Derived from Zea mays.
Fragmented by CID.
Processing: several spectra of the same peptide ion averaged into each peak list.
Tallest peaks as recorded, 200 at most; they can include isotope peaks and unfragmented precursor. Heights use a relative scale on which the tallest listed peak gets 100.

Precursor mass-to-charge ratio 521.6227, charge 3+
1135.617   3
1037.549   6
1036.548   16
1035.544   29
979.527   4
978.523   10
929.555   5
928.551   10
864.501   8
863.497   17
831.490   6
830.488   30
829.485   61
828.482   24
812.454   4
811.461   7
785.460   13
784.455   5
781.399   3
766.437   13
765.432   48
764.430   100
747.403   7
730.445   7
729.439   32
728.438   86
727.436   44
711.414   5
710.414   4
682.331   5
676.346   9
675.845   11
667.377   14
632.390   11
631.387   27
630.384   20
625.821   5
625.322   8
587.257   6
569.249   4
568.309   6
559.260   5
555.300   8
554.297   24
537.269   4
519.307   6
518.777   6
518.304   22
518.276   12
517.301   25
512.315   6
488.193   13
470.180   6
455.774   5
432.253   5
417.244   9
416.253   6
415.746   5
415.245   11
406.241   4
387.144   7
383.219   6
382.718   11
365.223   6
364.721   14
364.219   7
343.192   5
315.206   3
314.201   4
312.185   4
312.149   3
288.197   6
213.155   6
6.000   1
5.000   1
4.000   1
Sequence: VLTDVGDVPIHEIR (confidence 99%)
Theoretical neutral mass: 1561.8464 Da; Bond coverage: 10 of 13; Order not fixed by the main ion series: V1-L2, D4-V5, I13-R14
Ions assigned: 213.155 = b2, 288.197 = y2, 312.149 = internal DVP, 314.201 = b3, 382.718 = y6^2, 383.219 = y6^2 13C, 387.144 = internal DVGD, 417.244 = y3, 432.253 = y7^2, 518.276 = y9^2, 518.777 = y9^2 13C, 537.269 = y4-NH3, 554.297 = y4, 555.300 = y4 13C, 625.322 = y11^2, 625.821 = y11^2 13C, 667.377 = y5, 675.845 = y12^2, 676.346 = y12^2 13C, 682.331 = b7-H2O, 747.403 = y6-NH3, 764.430 = y6, 765.432 = y6 13C, 766.437 = y6 13C2, 781.399 = b8-H2O, 863.497 = y7, 864.501 = y7 13C, 978.523 = y8, 979.527 = y8 13C, 1035.544 = y9, 1036.548 = y9 13C, 1037.549 = y9 13C2